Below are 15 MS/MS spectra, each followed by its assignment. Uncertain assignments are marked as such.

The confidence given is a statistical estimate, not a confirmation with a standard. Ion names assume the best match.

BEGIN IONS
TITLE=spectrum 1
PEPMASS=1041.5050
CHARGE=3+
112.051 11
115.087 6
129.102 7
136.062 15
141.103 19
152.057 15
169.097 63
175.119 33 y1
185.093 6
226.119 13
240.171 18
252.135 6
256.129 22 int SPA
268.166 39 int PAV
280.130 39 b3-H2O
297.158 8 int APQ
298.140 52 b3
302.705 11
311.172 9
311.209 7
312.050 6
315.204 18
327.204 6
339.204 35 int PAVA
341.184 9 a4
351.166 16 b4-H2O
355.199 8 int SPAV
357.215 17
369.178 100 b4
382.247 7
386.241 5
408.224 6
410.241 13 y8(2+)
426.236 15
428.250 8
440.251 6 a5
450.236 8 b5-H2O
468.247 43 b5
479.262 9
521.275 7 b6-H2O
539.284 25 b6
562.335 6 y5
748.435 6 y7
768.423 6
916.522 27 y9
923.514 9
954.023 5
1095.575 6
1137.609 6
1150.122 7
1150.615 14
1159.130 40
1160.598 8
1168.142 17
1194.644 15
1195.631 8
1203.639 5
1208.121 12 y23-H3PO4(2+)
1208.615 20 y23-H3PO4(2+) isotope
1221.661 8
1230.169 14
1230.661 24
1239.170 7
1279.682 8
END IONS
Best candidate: (ac)-ASPAVAAPQANGVTTLS(ph)RPQS(ph)PASVTSAKR
Probability: 45%
Alternatives: (ac)-ASPAVAAPQANGVTT(ph)LSRPQS(ph)PASVTSAKR (20%); (ac)-ASPAVAAPQANGVT(ph)TLSRPQS(ph)PASVTSAKR (15%); something unlisted (20%)
The doubt is over which residue is modified.

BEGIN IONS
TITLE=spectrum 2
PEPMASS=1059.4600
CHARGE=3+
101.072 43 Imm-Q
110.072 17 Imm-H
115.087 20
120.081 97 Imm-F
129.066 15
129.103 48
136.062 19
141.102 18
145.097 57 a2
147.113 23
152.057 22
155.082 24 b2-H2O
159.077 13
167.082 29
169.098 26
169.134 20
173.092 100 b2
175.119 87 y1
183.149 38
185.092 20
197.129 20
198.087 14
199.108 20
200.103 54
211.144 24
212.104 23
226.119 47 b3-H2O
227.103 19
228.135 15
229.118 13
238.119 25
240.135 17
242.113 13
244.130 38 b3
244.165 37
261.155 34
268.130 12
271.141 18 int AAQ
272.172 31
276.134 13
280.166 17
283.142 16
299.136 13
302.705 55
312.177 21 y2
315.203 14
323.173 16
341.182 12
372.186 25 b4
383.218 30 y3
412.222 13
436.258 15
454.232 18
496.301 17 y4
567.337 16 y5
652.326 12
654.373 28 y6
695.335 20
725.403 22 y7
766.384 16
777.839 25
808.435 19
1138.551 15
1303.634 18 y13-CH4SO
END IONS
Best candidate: TAAQFSVS(ph)PSTFQS(ph)PISSSSFM(ox)ASALAHR
Probability: 10%
Alternatives: TAAQFSVSPSTFQS(ph)PIS(ph)SSSFM(ox)ASALAHR (5%); TAAQFSVS(ph)PSTFQSPIS(ph)SSSFM(ox)ASALAHR (5%); TAAQFS(ph)VSPSTFQS(ph)PISSSSFM(ox)ASALAHR (5%); something unlisted (75%)
The doubt is over which residue is modified.

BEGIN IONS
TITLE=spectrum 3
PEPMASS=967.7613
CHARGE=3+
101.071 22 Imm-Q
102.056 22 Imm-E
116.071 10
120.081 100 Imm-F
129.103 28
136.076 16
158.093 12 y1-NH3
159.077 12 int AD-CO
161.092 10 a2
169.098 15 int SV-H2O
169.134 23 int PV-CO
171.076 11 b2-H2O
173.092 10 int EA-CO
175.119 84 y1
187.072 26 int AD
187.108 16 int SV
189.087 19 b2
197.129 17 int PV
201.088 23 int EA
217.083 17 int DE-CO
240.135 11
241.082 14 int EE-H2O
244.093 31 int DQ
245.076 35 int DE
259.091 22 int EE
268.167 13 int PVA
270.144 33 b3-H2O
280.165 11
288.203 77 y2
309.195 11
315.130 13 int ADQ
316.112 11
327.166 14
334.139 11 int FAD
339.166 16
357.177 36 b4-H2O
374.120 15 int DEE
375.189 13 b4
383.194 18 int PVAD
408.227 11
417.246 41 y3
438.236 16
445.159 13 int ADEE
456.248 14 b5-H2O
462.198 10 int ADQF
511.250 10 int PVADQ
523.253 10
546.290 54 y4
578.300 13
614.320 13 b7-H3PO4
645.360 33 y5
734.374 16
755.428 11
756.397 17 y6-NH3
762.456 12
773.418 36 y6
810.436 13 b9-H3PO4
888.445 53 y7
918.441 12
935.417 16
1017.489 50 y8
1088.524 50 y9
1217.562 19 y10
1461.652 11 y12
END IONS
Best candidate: TSVSVGT(ph)PVADQFADEEAEDQVEELR
Probability: 95%
Theoretical neutral mass: 2900.2601 Da
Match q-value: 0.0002
From protein: Orotidine 5'-phosphate decarboxylase (pyr-4, P05035)

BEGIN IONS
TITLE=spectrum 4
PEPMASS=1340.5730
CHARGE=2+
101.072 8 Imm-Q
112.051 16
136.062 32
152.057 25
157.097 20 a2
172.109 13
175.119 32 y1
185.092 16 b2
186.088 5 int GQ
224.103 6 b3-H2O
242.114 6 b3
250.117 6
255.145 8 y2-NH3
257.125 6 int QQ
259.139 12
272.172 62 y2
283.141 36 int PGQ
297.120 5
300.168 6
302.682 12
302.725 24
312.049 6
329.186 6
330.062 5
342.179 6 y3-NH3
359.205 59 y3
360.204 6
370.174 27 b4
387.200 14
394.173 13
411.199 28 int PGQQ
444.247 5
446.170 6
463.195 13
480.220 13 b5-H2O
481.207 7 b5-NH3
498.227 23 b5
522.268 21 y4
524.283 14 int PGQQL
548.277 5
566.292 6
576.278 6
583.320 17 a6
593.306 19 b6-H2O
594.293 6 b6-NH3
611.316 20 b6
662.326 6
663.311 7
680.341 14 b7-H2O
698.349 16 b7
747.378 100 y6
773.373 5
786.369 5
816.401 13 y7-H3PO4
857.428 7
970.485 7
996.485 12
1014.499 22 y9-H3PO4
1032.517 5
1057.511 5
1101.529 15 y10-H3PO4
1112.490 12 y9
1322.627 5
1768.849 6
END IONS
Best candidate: SPGQQLSPTS(ph)PTGYSPTS(ph)PQYSPR
Probability: 55%
Alternatives: SPGQQLSPTSPT(ph)GYSPTS(ph)PQYSPR (15%); SPGQQLSPT(ph)SPTGYSPTS(ph)PQYSPR (10%); SPGQQLSPTSPTGYS(ph)PTS(ph)PQYSPR (10%)
The doubt is over which residue is modified.
From protein: DNA-directed RNA polymerase subunit (NCU02103, Q7SDN0)

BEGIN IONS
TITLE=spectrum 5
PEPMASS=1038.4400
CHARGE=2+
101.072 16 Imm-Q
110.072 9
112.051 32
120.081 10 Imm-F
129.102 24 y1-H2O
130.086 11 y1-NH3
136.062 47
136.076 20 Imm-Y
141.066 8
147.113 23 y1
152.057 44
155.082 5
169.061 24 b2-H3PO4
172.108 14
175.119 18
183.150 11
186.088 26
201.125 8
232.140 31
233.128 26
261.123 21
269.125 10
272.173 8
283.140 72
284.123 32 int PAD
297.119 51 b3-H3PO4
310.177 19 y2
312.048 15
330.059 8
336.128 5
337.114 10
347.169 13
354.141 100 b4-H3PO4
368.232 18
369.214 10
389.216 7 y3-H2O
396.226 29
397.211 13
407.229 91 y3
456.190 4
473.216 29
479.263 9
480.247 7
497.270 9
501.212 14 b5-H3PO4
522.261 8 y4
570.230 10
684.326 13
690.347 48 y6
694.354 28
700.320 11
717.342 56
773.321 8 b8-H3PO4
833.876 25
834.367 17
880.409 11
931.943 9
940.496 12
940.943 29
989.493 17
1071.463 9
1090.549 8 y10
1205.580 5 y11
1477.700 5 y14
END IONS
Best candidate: (ac)-S(ph)GQGFSNADTGNKPADPYK
Probability: 99%
Theoretical neutral mass: 2074.8633 Da
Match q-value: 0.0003
From protein: Protein bli-3 (bli-3, Q01358)

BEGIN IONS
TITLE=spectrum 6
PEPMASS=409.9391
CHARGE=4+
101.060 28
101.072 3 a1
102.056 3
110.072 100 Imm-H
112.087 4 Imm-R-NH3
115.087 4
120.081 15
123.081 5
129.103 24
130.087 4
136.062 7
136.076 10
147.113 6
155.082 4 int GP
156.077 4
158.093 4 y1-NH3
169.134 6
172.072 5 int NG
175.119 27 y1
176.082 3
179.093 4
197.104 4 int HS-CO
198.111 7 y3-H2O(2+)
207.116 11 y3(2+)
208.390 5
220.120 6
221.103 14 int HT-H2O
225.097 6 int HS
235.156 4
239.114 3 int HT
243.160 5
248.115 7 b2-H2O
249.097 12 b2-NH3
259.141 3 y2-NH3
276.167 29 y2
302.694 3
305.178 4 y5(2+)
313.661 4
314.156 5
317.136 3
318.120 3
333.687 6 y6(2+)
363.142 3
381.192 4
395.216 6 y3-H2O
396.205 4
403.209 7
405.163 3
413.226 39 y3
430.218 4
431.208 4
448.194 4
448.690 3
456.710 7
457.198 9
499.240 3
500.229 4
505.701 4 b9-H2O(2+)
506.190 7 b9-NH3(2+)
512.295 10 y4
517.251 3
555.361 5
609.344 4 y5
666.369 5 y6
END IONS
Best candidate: QHSIS(ph)HSNGPVHTR
Probability: 40%
Alternatives: QHS(ph)ISHSNGPVHTR (25%); QHSISHS(ph)NGPVHTR (20%)
The doubt is over which residue is modified.
From protein: MIF4G domain-containing protein (NCU07868, U9WGE0)

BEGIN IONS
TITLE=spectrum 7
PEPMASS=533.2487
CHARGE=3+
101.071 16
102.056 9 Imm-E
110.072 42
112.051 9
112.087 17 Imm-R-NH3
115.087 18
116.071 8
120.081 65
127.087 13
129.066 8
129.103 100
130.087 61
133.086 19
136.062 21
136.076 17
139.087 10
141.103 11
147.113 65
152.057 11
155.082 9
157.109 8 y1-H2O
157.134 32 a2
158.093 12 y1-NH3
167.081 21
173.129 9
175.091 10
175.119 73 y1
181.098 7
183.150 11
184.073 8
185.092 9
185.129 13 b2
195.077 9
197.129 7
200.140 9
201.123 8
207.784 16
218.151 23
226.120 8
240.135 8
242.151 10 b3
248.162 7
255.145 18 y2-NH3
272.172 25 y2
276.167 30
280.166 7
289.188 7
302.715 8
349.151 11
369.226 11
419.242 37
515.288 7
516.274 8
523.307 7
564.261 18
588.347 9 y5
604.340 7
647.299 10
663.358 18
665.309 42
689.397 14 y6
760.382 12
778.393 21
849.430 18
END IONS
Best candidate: ALGGS(ph)EAGWTSTKPR
Probability: 90%
Theoretical neutral mass: 1596.7297 Da
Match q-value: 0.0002
From protein: Histone-lysine N-methyltransferase, H3 lysine-4 specific (set-1, Q8X0S9)

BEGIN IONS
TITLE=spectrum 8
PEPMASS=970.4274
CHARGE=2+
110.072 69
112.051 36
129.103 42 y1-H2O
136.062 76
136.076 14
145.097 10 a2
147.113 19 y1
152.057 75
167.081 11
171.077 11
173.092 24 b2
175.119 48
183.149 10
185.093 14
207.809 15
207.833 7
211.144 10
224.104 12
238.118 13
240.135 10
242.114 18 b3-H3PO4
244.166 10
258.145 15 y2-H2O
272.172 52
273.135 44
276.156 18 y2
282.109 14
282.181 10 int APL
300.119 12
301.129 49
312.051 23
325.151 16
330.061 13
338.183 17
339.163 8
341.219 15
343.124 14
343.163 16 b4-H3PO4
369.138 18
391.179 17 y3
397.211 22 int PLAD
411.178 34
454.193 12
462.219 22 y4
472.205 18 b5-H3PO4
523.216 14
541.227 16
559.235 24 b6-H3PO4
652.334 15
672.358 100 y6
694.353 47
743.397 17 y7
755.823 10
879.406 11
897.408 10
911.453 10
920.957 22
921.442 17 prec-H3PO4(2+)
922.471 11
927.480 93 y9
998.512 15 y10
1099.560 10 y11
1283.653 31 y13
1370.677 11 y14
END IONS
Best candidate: TAS(ph)TESPSTAPSAPLADEK
Probability: 60%
Alternatives: TAST(ph)ESPSTAPSAPLADEK (20%); TASTES(ph)PSTAPSAPLADEK (10%)
The doubt is over which residue is modified.
From protein: N-acetyltransferase domain-containing protein (NCU07126, Q7S6C6)

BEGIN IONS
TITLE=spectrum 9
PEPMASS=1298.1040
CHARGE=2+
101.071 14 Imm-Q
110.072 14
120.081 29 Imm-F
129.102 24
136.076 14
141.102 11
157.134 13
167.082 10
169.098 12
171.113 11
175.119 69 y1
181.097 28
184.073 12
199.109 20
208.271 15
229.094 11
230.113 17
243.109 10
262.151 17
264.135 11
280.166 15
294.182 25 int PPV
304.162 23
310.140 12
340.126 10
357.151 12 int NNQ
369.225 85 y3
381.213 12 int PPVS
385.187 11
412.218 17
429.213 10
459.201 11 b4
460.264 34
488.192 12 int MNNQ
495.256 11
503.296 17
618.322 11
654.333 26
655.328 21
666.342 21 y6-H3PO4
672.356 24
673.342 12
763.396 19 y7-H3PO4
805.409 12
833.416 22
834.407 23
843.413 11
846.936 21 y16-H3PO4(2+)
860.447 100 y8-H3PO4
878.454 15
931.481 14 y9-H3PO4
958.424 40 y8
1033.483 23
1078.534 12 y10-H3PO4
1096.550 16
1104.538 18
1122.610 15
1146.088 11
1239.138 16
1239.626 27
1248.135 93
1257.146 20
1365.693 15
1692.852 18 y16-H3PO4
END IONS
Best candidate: VMNNQFAPPVSFSFAPPPMS(ph)PPR
Probability: 90%
Theoretical neutral mass: 2594.1851 Da
From protein: G-patch DNA repair protein (NCU08942, Q7S7F5)

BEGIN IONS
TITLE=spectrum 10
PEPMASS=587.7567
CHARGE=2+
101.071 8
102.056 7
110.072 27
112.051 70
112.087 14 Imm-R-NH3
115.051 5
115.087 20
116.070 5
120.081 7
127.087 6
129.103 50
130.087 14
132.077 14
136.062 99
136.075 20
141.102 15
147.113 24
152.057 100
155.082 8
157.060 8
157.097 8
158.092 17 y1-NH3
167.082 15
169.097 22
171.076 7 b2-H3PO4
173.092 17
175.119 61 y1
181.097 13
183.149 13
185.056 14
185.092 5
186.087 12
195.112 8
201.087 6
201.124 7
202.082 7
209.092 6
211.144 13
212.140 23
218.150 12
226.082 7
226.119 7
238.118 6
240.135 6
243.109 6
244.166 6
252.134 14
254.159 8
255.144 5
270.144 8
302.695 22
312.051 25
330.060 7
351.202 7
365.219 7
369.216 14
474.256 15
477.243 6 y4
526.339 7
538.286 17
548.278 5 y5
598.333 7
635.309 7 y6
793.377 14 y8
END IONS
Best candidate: TS(ph)LSASASTNR
Probability: 75%
Alternatives: T(ph)SLSASASTNR (15%)
The doubt is over which residue is modified.
From protein: Condensin complex subunit 1 (NCU09297, Q7S1I4)

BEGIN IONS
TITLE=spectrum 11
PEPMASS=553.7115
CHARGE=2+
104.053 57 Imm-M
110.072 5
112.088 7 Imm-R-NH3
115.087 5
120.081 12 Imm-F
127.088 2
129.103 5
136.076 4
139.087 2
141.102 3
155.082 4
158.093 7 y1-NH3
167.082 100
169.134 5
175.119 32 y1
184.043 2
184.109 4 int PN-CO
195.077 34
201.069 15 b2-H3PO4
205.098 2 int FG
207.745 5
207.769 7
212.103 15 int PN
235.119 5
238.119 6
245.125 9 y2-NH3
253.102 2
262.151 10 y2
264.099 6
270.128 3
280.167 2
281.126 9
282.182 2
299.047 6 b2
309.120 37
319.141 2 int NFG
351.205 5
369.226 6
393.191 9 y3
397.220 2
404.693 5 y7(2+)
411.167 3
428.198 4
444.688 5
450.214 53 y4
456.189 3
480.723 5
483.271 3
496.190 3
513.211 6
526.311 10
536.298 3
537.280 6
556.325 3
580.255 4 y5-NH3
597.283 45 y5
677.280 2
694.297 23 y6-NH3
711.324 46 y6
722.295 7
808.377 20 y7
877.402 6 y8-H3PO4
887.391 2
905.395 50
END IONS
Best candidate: MS(ph)PNFGMSR
Probability: 99%
Theoretical neutral mass: 1105.4086 Da
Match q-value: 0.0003
From protein: KH domain-containing protein (NCU05266, Q7S859)

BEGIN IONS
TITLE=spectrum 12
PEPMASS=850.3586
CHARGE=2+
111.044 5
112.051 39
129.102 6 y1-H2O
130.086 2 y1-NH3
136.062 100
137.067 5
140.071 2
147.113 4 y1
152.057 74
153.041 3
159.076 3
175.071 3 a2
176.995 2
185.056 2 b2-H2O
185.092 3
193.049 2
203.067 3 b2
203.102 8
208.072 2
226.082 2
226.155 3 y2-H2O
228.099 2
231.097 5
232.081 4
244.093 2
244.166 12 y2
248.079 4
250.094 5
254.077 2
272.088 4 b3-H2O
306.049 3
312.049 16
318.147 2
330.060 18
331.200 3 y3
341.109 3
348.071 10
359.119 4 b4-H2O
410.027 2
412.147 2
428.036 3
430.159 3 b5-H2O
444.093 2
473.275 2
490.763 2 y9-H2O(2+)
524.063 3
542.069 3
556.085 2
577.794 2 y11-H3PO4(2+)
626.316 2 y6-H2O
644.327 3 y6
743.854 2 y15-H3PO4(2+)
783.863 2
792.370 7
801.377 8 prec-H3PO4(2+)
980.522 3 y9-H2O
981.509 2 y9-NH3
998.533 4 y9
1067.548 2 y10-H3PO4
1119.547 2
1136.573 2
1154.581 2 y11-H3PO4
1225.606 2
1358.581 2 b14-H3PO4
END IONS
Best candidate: DSSSASS(ph)PTRPSESPK
Probability: 60%
Alternatives: DSSSAS(ph)SPTRPSESPK (30%); DSSSASSPT(ph)RPSESPK (10%)
The doubt is over which residue is modified.
From protein: Cell wall proline rich protein (NCU02637, Q7SDA9)

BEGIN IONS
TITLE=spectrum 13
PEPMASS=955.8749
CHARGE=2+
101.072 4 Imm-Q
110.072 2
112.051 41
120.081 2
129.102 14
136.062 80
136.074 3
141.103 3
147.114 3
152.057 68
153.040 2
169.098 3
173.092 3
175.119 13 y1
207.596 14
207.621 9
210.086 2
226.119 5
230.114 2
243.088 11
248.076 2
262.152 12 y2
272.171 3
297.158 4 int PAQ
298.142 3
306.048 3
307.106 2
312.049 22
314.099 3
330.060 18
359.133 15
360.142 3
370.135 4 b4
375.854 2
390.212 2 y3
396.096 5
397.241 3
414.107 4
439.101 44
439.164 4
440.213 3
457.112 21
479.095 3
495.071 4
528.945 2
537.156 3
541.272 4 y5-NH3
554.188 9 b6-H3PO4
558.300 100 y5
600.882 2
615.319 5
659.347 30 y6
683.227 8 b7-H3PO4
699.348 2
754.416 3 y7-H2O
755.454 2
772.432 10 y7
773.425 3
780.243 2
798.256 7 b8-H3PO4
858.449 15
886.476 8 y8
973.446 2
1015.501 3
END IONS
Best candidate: (pyro)-QGSNS(ph)DEDENLTPAQSR
Probability: 98%
Theoretical neutral mass: 1909.7327 Da
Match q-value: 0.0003
From protein: BZIP transcription factor (NCU01994, V5IQK5)

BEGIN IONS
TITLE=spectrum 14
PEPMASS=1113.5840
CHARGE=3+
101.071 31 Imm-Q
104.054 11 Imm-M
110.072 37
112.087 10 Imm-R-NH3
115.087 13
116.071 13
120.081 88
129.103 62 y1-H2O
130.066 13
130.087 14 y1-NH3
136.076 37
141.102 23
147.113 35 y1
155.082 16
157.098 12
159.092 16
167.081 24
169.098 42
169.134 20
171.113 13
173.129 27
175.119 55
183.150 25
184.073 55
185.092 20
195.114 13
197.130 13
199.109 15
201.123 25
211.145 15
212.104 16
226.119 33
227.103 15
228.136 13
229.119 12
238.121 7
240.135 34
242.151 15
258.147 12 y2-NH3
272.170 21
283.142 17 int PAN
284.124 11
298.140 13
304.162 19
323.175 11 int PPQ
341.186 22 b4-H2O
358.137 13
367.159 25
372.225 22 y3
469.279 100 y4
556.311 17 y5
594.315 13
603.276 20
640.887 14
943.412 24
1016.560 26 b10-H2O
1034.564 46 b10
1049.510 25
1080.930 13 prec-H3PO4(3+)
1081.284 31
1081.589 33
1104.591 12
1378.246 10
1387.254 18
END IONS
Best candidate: ASLSPRPLPDPTS(ph)PSRPLPIPANPMLSPPQK
Probability: 20%
Alternatives: ASLSPRPLPDPTSPSRPLPIPANPMLS(ph)PPQK (15%); ASLS(ph)PRPLPDPTSPSRPLPIPANPMLSPPQK (15%); ASLSPRPLPDPTSPS(ph)RPLPIPANPMLSPPQK (5%); something unlisted (45%)
The doubt is over which residue is modified.

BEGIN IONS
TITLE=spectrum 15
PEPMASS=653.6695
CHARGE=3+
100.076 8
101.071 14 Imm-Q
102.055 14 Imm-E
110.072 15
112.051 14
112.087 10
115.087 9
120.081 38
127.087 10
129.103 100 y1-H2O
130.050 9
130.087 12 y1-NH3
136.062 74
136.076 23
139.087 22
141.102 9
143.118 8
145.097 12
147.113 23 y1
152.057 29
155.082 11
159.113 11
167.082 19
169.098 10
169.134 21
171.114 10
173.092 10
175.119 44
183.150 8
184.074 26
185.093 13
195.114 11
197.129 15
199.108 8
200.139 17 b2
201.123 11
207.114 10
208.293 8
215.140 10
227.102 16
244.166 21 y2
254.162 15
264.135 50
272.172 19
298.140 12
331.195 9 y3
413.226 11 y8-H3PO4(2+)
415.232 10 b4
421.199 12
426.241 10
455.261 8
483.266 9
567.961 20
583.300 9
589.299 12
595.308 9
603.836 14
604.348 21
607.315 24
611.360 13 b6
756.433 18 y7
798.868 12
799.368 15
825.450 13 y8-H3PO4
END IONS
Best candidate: KAQSPVPEAKS(ph)PTVQSPK
Probability: 90%
Theoretical neutral mass: 1957.9874 Da
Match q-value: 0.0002
From protein: S-adenosyl-L-methionine-dependent methyltransferase (NCU05832, V5IMW3)

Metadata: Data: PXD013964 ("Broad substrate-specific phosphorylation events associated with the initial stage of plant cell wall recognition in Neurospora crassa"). The sample under study is from Neurospora crassa. The protease used was trypsin. Instrument | Q Exactive.